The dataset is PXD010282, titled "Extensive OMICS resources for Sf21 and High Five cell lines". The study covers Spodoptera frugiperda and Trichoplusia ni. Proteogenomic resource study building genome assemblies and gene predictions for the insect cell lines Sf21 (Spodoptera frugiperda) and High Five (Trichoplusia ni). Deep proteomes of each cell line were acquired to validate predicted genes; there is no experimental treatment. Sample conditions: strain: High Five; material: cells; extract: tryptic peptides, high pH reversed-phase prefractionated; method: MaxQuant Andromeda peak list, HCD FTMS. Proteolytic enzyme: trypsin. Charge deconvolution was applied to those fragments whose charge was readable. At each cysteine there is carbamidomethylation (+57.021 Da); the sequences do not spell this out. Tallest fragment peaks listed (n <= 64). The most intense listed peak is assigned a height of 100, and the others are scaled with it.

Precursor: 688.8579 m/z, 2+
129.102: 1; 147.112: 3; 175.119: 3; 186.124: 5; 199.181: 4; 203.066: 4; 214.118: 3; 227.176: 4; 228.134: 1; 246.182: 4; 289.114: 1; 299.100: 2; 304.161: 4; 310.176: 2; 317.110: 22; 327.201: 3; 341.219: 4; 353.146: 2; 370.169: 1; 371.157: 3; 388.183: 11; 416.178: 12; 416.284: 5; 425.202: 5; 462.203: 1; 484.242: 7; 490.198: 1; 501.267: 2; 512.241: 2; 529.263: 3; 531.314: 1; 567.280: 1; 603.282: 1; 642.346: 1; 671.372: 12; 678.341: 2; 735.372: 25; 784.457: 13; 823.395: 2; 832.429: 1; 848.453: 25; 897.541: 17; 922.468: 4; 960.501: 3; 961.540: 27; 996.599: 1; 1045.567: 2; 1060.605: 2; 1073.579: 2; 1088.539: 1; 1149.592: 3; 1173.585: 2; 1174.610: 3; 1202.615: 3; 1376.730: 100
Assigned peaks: 129.102: y1-H2O; 147.112: y1; 203.066: b2; 246.182: y2; 289.114: a3; 299.100: b3-H2O; 317.110: b3; 327.201: int NVL; 388.183: a4; 416.178: b4; 416.284: y4; 501.267: a5; 512.241: b5-NH3; 529.263: b5; 531.314: y5; 642.346: b6; 671.372: y7-CH4SO; 678.341: y6; 735.372: y7; 784.457: y8-CH4SO; 848.453: y8; 897.541: y9-CH4SO; 961.540: y9; 1060.605: y10
Possible sequences:
1) SDNVLLGM(ox)DGIVK (high)
Mods: oxidation on M8; Monoisotopic mass: 1375.7017 Da; Mass error: -0.3 ppm; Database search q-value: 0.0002; From protein: non-specific serine/threonine protein kinase (LOC113505822, A0A7E5WUE4); Residues: 345-357; Neutral mass: 1375.701 Da; Order taken from the database: S1-D2, G10-I11